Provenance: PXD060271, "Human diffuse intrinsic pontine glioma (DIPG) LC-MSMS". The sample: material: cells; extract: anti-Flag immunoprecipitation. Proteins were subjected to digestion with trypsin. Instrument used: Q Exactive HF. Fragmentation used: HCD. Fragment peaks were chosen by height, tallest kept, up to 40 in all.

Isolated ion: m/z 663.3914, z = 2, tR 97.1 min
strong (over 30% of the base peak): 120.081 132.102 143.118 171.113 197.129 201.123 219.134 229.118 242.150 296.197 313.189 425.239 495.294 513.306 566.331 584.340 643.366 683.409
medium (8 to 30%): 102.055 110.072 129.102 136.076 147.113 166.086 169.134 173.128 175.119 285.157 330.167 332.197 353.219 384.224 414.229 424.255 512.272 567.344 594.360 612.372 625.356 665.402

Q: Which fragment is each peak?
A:
- 132.102: y1 +L
- 219.134: y2 +S
- 643.366: y6
- 171.113: b2 +AV
- 242.150: b3 +A
- 313.189: b4 +A
- 384.224: b5 +A
- 584.340: b7 +SL
- 683.409: b8 +V
- 201.123: y2-H2O
- 330.167: y3-H2O
- 625.356: y6-H2O
- 566.331: b7-H2O
- 665.402: b8-H2O
- 143.118: a2
- 169.134: int(VP-CO)
- 197.129: int(VP)
- 229.118: int(VE)
- 296.197: int(VPV)
- 425.239: int(PVVE)
- 512.272: int(PVVES)
- 102.055: imm E

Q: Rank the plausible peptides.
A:
1. AVAAASLVPVVESL	high, 99%

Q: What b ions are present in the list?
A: b2, b3, b4, b5, b7 and b8.